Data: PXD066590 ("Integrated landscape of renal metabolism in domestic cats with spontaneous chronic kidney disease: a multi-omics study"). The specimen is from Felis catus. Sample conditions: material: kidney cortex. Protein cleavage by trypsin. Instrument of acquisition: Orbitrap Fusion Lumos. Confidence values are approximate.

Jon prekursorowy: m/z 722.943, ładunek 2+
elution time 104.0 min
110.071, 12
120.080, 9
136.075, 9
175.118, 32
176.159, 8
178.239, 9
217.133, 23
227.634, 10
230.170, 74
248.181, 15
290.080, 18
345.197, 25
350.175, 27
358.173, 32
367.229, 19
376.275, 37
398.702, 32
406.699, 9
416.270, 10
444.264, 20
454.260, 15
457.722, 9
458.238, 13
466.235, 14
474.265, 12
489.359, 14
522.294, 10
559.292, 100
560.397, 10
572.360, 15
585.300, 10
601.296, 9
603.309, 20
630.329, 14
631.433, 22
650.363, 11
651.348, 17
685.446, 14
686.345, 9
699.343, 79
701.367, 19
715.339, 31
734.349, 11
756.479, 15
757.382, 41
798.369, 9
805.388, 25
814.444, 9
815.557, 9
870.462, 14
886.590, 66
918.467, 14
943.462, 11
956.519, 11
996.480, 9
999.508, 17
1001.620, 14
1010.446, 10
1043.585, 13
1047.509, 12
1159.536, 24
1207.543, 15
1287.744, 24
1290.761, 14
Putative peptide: [+229.1629]-DVN[+0.9840]AAIAAIK[+229.1629]
Assignment confidence: almost certain
Modified residues: a TMT 6/10/11-plex tag on the N-terminus, deamidation on N3 and a TMT 6/10/11-plex tag on K10
Calculated monoisotopic mass: 1443.8703 Da
Explained intensity: 35%
Bonds covered: 9 of 9
Order not fixed by the main ion series: none
Ions assigned: 230.170 tag ion, 345.197 b1, 376.275 y1, 416.270 a2, 444.264 b2, 489.359 y2, 559.292 b3, 560.397 y3, 630.329 b4, 631.433 y4, 701.367 b5, 814.444 b6, 815.557 y6, 886.590 y7, 956.519 b8, 1001.620 y8